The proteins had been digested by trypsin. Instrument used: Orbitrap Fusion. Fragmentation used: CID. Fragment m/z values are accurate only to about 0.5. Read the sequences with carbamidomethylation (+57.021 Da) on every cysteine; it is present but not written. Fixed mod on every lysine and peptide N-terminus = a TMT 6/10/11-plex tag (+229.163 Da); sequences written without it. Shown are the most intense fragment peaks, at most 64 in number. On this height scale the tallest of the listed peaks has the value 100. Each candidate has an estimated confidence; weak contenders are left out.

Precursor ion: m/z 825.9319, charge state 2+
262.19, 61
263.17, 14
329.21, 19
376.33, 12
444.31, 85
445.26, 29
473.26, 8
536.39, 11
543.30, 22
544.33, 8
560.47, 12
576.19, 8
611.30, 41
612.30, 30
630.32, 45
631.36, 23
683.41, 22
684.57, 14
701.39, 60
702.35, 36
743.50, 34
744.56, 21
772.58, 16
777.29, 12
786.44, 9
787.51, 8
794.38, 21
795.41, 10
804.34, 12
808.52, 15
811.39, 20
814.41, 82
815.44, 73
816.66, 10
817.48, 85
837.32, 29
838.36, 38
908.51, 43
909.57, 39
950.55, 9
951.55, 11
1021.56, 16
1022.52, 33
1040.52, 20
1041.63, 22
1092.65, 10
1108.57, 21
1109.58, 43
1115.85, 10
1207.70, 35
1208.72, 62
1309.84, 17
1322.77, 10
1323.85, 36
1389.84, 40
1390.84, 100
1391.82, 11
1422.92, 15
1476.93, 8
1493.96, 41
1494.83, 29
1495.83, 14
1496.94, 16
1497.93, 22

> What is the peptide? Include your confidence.
VDVSAIPESFDSR
Chance of being right: 99%

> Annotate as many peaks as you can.
y2 = 262.19, y5 = 611.30, y7 = 837.32, y8 = 950.55, y9 = 1021.56, y10 = 1108.57, y11 = 1207.70, y12 = 1322.77, b1 = 329.21, b2 = 444.31, b3 = 543.30, b4 = 630.32, b5 = 701.39, b6 = 814.41, b8 = 1040.52, b11 = 1389.84, b12 = 1476.93, b5-H2O = 683.41, b8-H2O = 1022.52, b9-H2O = 1109.58, b2 13C = 445.26, b3 13C = 544.33, b4 13C = 631.36, b5 13C = 702.35

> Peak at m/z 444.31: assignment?
Ion: b2. m/z: 444.31. Corresponds to the first 2 residues (VD), charge 1+.

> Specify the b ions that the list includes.
b1, b2, b3, b4, b5, b6, b8, b11 and b12.

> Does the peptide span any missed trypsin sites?
Missed cleavages: none.